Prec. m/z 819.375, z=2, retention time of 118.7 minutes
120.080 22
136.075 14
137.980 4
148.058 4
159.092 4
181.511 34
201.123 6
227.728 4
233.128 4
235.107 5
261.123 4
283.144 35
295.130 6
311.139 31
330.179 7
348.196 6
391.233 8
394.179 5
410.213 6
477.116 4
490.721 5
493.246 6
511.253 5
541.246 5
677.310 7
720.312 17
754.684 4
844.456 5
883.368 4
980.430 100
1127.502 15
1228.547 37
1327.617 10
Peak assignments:
m/z 720.312: y6
m/z 883.368: y7 +Y
m/z 980.430: y8 +P
m/z 490.721: y8++
m/z 1127.502: y9 +F
m/z 1228.547: y10 +T
m/z 1327.617: y11 +V
m/z 311.139: b2 +YF
m/z 410.213: b3 +V
m/z 511.253: b4 +T
m/z 493.246: b4-H2O
m/z 283.144: a2
m/z 201.123: internal VT
m/z 233.128: internal PY-CO
m/z 261.123: internal PY
m/z 120.080: imm(F)
m/z 136.075: imm(Y)
Possible peptides:
* YFVTFPYPYMN[Ammonia-loss]GR, 0.65
Precursor neutral mass: 1636.735 Da

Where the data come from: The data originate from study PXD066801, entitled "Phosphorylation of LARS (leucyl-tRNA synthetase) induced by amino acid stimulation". The analysed material came from Homo sapiens. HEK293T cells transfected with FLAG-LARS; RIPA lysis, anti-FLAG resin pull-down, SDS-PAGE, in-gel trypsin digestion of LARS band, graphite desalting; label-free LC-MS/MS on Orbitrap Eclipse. Conditions of this sample: strain: HEK293T; material: cells; genotype: overexpression of FLAG-tagged LARS; extract: anti-FLAG affinity purification, in-gel digest of LARS band. Proteins were cut into peptides with trypsin. Analysis was carried out on Orbitrap Eclipse.